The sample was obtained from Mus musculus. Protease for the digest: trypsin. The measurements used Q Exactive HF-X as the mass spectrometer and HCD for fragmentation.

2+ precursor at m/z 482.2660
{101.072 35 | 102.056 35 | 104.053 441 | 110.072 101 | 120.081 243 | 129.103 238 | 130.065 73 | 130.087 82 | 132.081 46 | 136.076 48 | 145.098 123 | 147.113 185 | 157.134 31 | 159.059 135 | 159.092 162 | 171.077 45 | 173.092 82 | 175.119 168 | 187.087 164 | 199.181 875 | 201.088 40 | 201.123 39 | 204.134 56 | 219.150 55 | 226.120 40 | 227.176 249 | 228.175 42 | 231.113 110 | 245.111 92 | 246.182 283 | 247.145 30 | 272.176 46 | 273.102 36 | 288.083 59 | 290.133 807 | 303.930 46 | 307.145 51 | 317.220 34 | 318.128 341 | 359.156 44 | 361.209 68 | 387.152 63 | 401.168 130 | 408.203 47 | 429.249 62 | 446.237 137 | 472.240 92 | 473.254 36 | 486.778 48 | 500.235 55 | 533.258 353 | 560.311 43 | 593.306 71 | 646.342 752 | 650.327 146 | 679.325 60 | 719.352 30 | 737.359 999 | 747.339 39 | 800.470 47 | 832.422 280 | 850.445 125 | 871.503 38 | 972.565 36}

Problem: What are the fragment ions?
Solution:
mz,ion
120.081,immonium F
175.119,y1+
199.181,a2+
227.176,b2+
446.237,y4+
593.306,y5+
650.327,y6+
719.352,y7-H2O+
737.359,y7+
850.445,y8+

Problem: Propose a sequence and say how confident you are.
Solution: LLSGFGVDR
ID confidence: 99%
Other contenders: none close